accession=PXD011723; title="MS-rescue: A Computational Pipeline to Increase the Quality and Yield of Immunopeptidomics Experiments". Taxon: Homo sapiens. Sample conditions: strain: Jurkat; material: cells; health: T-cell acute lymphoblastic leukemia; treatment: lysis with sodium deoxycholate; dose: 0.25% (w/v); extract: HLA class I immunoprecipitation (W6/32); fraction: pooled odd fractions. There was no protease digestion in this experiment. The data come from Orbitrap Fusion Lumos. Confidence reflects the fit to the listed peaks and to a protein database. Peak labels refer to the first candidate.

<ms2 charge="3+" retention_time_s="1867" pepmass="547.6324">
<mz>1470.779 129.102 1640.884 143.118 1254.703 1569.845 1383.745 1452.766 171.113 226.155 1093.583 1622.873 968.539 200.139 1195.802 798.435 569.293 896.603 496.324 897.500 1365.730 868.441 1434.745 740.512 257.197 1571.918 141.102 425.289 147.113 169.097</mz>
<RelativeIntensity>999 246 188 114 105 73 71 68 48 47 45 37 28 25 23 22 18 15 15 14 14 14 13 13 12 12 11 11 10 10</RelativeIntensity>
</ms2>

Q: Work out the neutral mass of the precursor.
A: By the relation M = (m/z − 1.00728) × 3, M is 1639.875 Da.

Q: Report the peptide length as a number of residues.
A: Number of residues: 16.

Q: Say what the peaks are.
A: 129.102 y1-H2O | 143.118 a2 | 147.113 y1 | 171.113 b2 | 200.139 y2-H2O | 569.293 y5 | 798.435 y7 | 897.500 y8 | 968.539 y9 | 1254.703 y12 | 1365.730 y13-H2O | 1383.745 y13 | 1452.766 y14-H2O | 1470.779 y14 | 1569.845 y15 | 1640.884 prec

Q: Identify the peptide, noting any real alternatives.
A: AVSEGTKAVTKYTSAK
ID confidence: near certain

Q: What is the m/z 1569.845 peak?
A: The signal at m/z 1569.845 corresponds to y15, namely the last 15 residues (VSEGTKAVTKYTSAK), charge 1+.

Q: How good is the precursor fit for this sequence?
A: The mass error is -1.7 ppm, as the calculated m/z is 547.6333.

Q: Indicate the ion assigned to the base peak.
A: That's y14 at m/z 1470.779, in other words the last 14 residues (SEGTKAVTKYTSAK), charge 1+.